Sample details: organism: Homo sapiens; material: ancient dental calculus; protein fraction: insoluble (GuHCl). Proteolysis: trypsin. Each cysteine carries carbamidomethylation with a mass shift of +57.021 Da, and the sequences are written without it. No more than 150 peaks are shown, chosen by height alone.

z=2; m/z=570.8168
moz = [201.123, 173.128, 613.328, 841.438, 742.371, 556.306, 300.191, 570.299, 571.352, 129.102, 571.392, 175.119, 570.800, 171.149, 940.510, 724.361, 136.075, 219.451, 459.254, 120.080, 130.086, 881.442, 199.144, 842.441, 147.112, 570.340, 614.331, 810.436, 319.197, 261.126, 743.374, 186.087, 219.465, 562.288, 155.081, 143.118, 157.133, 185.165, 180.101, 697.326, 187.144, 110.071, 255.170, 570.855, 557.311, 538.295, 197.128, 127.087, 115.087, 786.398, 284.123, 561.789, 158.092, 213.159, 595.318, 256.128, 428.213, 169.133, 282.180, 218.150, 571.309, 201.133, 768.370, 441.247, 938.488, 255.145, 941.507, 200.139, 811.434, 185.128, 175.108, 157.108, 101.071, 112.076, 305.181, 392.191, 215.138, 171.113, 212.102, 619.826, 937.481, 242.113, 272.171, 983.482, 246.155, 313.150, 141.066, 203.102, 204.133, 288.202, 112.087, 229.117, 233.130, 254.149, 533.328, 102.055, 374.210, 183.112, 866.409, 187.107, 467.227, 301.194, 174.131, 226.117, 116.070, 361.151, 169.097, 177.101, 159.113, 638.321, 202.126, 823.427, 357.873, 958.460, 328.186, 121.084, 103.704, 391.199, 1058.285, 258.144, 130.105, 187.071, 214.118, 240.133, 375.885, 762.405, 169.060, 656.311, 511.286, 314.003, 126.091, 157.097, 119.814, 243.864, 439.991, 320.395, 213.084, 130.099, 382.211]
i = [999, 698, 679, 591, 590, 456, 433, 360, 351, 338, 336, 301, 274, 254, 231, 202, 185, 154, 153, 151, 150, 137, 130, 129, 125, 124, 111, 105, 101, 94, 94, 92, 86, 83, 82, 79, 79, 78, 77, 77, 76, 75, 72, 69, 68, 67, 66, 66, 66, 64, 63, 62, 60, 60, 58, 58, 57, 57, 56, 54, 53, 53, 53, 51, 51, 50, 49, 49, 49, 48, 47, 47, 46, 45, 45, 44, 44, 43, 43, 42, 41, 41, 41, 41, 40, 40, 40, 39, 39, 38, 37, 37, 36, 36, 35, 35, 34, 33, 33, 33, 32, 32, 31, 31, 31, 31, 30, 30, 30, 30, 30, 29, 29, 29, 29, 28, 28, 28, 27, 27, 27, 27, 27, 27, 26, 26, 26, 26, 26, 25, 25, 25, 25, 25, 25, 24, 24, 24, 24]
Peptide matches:
#1 SLVVEGPPGTGK	99%
Mods: none | Measured neutral mass: 1139.619 Da
Assigned peaks: 201.12 is b2 | 173.13 is a2 | 613.33 is y7 | 841.44 is y9 | 742.37 is y8 | 556.31 is y6 | 300.19 is b3 | 129.10 is y1-18 | 171.15 is int VV-28 | 940.51 is y10 | 724.36 is y8-18 | 459.25 is y5 | 130.09 is y1-17 | 199.14 is int VV | 842.44 is y9 13C | 147.11 is y1 | 614.33 is y7 13C | 743.37 is y8 13C | 155.08 is int GP | 185.17 is int LV-28 | 557.31 is y6 13C | 538.30 is y6-18 | 127.09 is int GP-28 | 284.12 is int EGP | 213.16 is int LV | 595.32 is y7-18 | 256.13 is int PGT | 282.18 is b3-18 | 441.25 is y5-18 | 941.51 is y10 13C | 305.18 is y3 | 313.15 is int PGTG | 204.13 is y2 | 229.12 is int VE | 102.06 is imm E | 183.11 is b2-18 | 187.11 is y2-17 | 301.19 is b3 13C | 174.13 is a2 13C | 202.13 is b2 13C | 823.43 is y9-18 | 328.19 is int VVE | 130.11 is y1-18 13C | 187.07 is int EG | 169.06 is int EG-18